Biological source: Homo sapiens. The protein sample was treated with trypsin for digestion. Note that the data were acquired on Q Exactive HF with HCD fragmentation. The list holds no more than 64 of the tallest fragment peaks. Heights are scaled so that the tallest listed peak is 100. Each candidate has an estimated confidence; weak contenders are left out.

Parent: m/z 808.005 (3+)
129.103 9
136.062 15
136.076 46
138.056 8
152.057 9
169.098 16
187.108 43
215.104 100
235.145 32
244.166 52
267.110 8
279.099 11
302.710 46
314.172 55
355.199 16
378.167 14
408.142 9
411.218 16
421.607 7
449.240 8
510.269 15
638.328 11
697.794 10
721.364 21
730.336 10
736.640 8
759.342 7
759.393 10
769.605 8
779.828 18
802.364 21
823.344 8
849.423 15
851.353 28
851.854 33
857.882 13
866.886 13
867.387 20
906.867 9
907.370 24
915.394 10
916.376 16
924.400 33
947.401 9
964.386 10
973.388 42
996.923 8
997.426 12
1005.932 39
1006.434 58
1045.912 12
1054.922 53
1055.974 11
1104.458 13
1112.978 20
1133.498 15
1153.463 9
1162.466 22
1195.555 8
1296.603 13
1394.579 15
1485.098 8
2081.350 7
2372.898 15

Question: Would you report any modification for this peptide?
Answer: The answer is yes: carbamidomethylation on C11 and phosphorylation on T15.

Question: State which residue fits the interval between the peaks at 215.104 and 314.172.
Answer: The observed gap, 99.068, agrees with the residue mass of valine (V), 99.068.

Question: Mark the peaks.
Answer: y2 (244.166), y3^2 (187.108), y4 (510.269), y5 (638.328), y7 (947.401), y9 (1133.498), y11 (1394.579), y11^2 (697.794), y14^2 (851.353), y16^2 (973.388), y17^2 (1054.922), y18^2 (1104.458), y18^3 (736.640), b2 (215.104), b3 (314.172), y1-H2O (129.103), y3-H2O (355.199), y6-H3PO4 (721.364), y7-H3PO4 (849.423), y10-H3PO4 (1195.555), y11-H3PO4 (1296.603), y12-H3PO4^2 (730.336), y14-H3PO4^2 (802.364), y15-H3PO4^2 (866.886), y15-H2O^2 (906.867), y15-NH3^2 (907.370), y16-H3PO4^2 (924.400), y16-H2O^2 (964.386), y17-H3PO4^2 (1005.932), y17-H2O^2 (1045.912), y19-H3PO4^2 (1112.978), y19-NH3^2 (1153.463), int. HE (267.110), int. YD (279.099), int. DVY (378.167), int. YDE (408.142), immonium Y (136.076), y14^2 13C (851.854), y15-H3PO4^2 13C (867.387), y17-H3PO4^2 13C (1006.434)

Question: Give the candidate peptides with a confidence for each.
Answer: VDVYDEGSYTC[Carbamidomethyl]SVQT[Phospho]QHEPK
Chance of being right: 0.98